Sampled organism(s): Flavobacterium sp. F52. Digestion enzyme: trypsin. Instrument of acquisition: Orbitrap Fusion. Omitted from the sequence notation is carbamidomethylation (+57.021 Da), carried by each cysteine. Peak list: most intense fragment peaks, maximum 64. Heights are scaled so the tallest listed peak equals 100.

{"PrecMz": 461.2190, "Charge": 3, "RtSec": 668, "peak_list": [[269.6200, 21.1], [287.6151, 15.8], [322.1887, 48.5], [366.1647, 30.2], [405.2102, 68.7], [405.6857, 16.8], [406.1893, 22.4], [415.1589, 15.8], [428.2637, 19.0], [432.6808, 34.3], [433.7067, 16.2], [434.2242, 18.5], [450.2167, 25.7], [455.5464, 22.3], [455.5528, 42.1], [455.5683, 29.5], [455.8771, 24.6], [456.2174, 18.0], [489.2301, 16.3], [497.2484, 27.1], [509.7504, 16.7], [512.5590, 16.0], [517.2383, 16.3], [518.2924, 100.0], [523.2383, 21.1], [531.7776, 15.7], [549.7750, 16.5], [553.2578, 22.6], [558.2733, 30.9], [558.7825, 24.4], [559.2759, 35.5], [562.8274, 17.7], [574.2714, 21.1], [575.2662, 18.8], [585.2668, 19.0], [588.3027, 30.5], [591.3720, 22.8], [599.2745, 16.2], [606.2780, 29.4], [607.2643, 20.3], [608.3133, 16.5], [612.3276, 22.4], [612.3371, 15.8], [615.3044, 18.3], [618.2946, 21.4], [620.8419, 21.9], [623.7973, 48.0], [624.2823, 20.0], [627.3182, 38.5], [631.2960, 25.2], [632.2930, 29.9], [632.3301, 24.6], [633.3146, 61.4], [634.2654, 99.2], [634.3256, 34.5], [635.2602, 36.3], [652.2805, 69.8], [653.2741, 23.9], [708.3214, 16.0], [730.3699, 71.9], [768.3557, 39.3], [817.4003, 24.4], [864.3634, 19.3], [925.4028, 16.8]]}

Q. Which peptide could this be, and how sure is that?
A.
1. EHRDNPDLTER [99%]

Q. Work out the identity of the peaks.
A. 269.6200 = b_4++; 366.1647 = b_6-H2O++; 405.2102 = y_3+; 406.1893 = b_3-NH3+; 432.6808 = b_7++; 455.5464 = prec-NH3+++; 455.8771 = prec-NH3+++ 13C; 489.2301 = b_8++; 518.2924 = y_4+; 523.2383 = internal-HRDN; 558.2733 = y_9++; 615.3044 = y_5-H2O+; 618.2946 = y_10-NH3++; 624.2823 = a_5+; 633.3146 = y_5+; 634.2654 = b_5-H2O+; 635.2602 = b_5-NH3+; 652.2805 = b_5+; 730.3699 = y_6+; 864.3634 = b_7+